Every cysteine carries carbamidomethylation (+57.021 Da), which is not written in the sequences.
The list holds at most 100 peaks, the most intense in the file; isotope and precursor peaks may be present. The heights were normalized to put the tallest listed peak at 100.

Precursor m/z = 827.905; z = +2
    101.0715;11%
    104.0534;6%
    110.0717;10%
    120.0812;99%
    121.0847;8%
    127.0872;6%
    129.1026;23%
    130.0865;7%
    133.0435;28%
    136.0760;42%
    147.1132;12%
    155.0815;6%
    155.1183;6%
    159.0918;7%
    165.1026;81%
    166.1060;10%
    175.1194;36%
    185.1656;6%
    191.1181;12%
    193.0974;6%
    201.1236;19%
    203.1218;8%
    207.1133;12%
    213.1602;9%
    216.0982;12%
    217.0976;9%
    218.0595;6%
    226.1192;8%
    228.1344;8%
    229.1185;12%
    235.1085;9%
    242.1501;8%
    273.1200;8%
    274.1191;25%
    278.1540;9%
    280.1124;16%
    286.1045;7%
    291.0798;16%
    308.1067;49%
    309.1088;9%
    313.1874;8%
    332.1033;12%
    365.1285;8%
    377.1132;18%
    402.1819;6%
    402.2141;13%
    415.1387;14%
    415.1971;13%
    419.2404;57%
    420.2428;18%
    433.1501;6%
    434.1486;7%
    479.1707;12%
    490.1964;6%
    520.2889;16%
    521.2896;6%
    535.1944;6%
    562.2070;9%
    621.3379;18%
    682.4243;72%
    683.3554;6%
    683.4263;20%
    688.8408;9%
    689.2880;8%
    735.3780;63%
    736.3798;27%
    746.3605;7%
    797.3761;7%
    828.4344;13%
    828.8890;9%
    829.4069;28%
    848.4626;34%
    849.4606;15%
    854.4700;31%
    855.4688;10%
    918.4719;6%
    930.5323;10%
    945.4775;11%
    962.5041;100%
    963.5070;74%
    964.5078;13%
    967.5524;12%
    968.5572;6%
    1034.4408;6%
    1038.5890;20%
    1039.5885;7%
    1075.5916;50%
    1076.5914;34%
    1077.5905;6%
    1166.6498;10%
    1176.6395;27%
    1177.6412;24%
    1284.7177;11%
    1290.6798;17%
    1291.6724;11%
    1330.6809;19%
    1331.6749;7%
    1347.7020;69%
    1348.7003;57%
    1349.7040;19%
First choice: FCGNTININTTPFR (99%)
Mods: only the fixed ones
Molecular formula: C72H111N21O22S
Calculated mass: 1653.7933 Da
Neutral mass: 1653.795 Da
Residues whose order the peaks leave open: F1-C2, P12-F13
Annotated peaks: immonium F at 120.0812, immonium F iso1 at 121.0847, immonium C(cam) at 133.0435, y(1) at 175.1194, internal-NT at 216.0982, internal-CG at 218.0595, internal-IN at 228.1344, internal-GNT at 273.1200, a(2) at 280.1124, b(2) at 308.1067, b(2) iso1 at 309.1088, internal-CGN at 332.1033, b(3) at 365.1285, y(3)-NH3 at 402.2141, y(3) at 419.2404, y(3) iso1 at 420.2428, internal-CGNT at 433.1501, b(4) at 479.1707, y(4) at 520.2889, y(4) iso1 at 521.2896, b(5)-H2O at 562.2070, y(5) at 621.3379, y(6) at 735.3780, y(6) iso1 at 736.3798, y(7) at 848.4626, y(7) iso1 at 849.4606, y(8)-NH3 at 945.4775, y(8) at 962.5041, y(8) iso1 at 963.5070, y(8) iso2 at 964.5078, y(9) at 1075.5916, y(9) iso1 at 1076.5914, y(9) iso2 at 1077.5905, y(10) at 1176.6395, y(10) iso1 at 1177.6412, y(11) at 1290.6798, y(11) iso1 at 1291.6724, y(12)-NH3 at 1330.6809, y(12)-NH3 iso1 at 1331.6749, y(12) at 1347.7020, y(12) iso1 at 1348.7003, y(12) iso2 at 1349.7040

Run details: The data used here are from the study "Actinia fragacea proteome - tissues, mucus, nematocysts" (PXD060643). The sample derives from Actinia fragacea. Digestion of the proteins employed trypsin. Instrument: Q Exactive HF, HCD.